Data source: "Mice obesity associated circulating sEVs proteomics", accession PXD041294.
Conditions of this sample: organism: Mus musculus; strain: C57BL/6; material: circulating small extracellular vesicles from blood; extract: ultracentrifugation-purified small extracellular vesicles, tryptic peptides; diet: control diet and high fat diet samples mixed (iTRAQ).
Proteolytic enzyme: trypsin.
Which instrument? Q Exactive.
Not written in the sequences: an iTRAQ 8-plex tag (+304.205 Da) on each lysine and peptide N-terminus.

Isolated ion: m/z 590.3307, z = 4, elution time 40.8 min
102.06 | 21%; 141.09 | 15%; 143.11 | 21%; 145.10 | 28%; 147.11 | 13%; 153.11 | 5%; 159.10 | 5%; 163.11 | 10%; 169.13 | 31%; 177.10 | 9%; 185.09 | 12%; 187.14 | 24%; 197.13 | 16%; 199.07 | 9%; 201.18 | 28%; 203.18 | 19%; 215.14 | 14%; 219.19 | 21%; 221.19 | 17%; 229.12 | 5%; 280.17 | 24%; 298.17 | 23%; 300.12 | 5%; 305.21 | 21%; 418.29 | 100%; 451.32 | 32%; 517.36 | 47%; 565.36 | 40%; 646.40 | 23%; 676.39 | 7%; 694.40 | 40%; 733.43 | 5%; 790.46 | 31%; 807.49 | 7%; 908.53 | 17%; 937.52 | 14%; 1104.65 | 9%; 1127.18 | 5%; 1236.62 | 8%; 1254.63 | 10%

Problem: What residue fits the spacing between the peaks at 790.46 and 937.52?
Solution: Peak-to-peak difference 147.06; matches phenylalanine (F), residue mass 147.07.

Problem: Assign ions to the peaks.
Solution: y(1) 451.32; y(2) 565.36; y(3) 694.40; y(4) 807.49; y(5) 908.53; y(7) 1104.65; b(1) 418.29; b(2) 517.36; b(3) 646.40; b(4) 733.43; b(5) 790.46; b(6) 937.52; b(9) 1254.63; y(3)-H2O 676.39; b(9)-H2O 1236.62; internal-PV-CO 169.13; internal-TI-CO 187.14; internal-PV 197.13; internal-TI 215.14; internal-VE 229.12; internal-PVT-H2O 280.17; internal-PVT 298.17; immonium E 102.06; cleaved tag 305.21

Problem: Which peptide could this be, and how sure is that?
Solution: LVESGFTTDPVTIENK
Probability: 99%